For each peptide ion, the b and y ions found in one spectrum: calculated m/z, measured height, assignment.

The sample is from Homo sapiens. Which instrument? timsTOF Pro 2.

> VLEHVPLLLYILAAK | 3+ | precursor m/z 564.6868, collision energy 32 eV
479.261  247 [b_4]
515.355  736 [y_5]
578.330  324 [b_5]
678.419  1000 [y_6]
788.466  280 [b_7]
791.503  874 [y_7]
901.551  341 [b_8]
904.587  269 [y_8]
1177.698  242 [b_10]

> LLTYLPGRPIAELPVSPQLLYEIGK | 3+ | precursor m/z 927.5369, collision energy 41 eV
328.223  248 [b_3]
446.261  181 [y_4]
482.279  111 [y_8 2+]
491.286  267 [b_4]
530.805  245 [y_9 2+]
574.322  108 [y_10 2+]
604.370  345 [b_5]
609.324  189 [y_5]
662.885  267 [b_12 2+]
672.382  1000 [y_12 2+]
719.427  391 [b_13 2+]
722.408  229 [y_6]
728.924  264 [y_13 2+]
758.445  275 [b_7]
767.953  202 [b_14 2+]
817.487  369 [b_15 2+]
835.492  224 [y_7]
914.546  67 [b_8]
934.032  208 [y_17 2+]
963.551  51 [y_8]
973.559  135 [b_18 2+]
1060.604  105 [y_9]
1086.643  172 [b_20 2+]
1089.120  407 [y_20 2+]
1145.662  259 [y_21 2+]
1147.636  121 [y_10]
1227.194  199 [y_22 2+]
1246.704  86 [y_11]
1277.718  226 [y_23 2+]
1324.762  124 [b_12]
1343.757  111 [y_12]
1437.846  221 [b_13]

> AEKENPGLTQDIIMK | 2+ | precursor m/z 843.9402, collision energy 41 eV
572.267  755 [b_5]
619.348  1000 [y_5]
747.407  571 [y_6]
1115.613  623 [y_10]
1358.698  490 [y_12]

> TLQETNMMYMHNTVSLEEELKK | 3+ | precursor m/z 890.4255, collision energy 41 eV
472.240  261 [b_4]
687.331  396 [b_6]
775.420  634 [y_6]
779.401  433 [y_13 2+]
798.336  851 [b_13 2+]
818.371  560 [b_7]
926.453  649 [y_15 2+]
975.536  634 [y_8]
991.973  709 [y_16 2+]
1048.994  716 [y_17 2+]
1099.518  1000 [y_18 2+]
1164.039  672 [y_19 2+]
1175.652  306 [y_10]
1228.069  448 [y_20 2+]
1426.754  351 [y_12]

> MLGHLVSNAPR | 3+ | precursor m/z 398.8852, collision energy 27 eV
229.130  509 [y_4 2+]
272.172  229 [y_2]
343.209  211 [y_3]
439.212  280 [b_4]
447.251  793 [y_8 2+]
457.252  156 [y_4]
475.762  41 [y_9 2+]
532.304  362 [y_10 2+]
544.284  1000 [y_5]
552.296  248 [b_5]
643.352  748 [y_6]
651.365  427 [b_6]
756.436  624 [y_7]
950.517  339 [y_9]

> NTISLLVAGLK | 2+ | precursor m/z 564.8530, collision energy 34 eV
317.218  245 [y_3]
329.182  135 [b_3]
388.255  302 [y_4]
416.214  179 [b_4]
487.324  271 [y_5]
600.408  489 [y_6]
642.382  120 [b_6]
713.492  177 [y_7]
800.524  1000 [y_8]
913.608  547 [y_9]

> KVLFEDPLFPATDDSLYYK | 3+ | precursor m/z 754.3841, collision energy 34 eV
473.239  585 [y_3]
488.323  474 [b_4]
545.303  415 [b_9 2+]
586.777  441 [y_10 2+]
673.356  388 [y_5]
788.383  59 [y_6]
829.445  290 [b_7]
838.414  1000 [b_15 2+]
903.409  395 [y_7]
942.529  415 [b_8]
976.488  717 [b_17 2+]
1004.457  506 [y_8]
1075.494  434 [y_9]
1089.598  421 [b_9]
1172.547  72 [y_10]

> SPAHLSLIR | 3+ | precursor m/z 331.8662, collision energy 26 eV
288.203  909 [y_2]
369.735  562 [y_6 2+]
393.188  317 [b_4]
401.287  312 [y_3]
405.253  327 [y_7 2+]
488.319  1000 [y_4]
506.272  438 [b_5]
601.403  841 [y_5]
738.462  375 [y_6]
809.499  370 [y_7]

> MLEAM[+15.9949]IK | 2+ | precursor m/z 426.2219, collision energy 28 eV
245.132  351 [b_2]
260.197  469 [y_2]
478.269  539 [y_4]
592.247  139 [b_5]
607.312  1000 [y_5]
720.396  865 [y_6]

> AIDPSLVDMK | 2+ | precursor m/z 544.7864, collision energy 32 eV
278.153  411 [y_2]
300.155  336 [b_3]
393.180  294 [y_3]
492.249  636 [y_4]
597.324  234 [b_6]
605.333  365 [y_5]
692.365  397 [y_6]
789.417  874 [y_7]
904.444  1000 [y_8]
1017.529  47 [y_9]

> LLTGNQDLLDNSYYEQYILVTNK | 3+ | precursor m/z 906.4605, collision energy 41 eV
362.203  554 [y_3]
461.272  323 [y_4]
574.356  434 [y_5]
627.346  347 [b_6]
687.440  1000 [y_6]
742.373  307 [b_7]
850.503  450 [y_7]
855.457  191 [b_8]
875.420  239 [y_14 2+]
968.541  267 [b_9]
978.562  406 [y_8]
1083.568  231 [b_10]
1107.604  239 [y_9]
1110.047  295 [y_18 2+]
1167.068  235 [y_19 2+]
1195.579  363 [y_20 2+]
1270.668  191 [y_10]
1284.643  147 [b_12]